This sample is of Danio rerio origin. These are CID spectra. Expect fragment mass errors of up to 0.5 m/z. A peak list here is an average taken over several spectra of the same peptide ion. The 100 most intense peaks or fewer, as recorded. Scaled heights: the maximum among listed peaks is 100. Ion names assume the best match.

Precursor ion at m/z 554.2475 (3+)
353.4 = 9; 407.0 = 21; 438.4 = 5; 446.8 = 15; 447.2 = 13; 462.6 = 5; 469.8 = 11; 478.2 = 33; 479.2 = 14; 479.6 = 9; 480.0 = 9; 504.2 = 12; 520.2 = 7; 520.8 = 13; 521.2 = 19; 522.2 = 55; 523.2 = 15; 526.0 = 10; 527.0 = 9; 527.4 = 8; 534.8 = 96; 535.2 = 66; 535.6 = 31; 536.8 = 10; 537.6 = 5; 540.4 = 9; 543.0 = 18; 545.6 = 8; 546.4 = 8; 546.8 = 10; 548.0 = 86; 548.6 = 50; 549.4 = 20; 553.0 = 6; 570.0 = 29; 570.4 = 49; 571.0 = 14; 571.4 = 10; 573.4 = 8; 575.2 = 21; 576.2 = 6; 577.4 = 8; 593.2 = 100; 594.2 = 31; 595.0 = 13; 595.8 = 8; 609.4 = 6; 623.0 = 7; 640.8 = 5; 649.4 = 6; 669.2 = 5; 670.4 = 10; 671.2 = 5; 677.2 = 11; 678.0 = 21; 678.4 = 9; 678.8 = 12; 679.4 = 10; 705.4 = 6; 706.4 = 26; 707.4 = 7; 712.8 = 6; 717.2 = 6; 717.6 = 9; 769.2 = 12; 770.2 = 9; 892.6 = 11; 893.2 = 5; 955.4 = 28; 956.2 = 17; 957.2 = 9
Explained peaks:
407.0,b3 or y3
446.8,y7++
478.2,b7++
504.2,y4-H2O
522.2,y4
523.2,y4 M+1
534.8,b8++
548.6,parent-H2O+++
570.4,b9++
575.2,y5-H2O
593.2,y5
594.2,y5 M+1
669.2,b11-H2O++
706.4,y6
707.4,y6 M+1
769.2,b6
955.4,b7
Peptide matches:
- VC[Carbamidomethyl]M[Oxidation]FSQWIADTMR [very high, 99%]
Modified residues: carbamidomethylation on C2 and oxidation on M3
Formula: C71H109N19O21S3
Calculated mass: 1659.7208 Da
Bond coverage: 4 of 12
Order not shown by the fragments: V1-Q6, D10-R13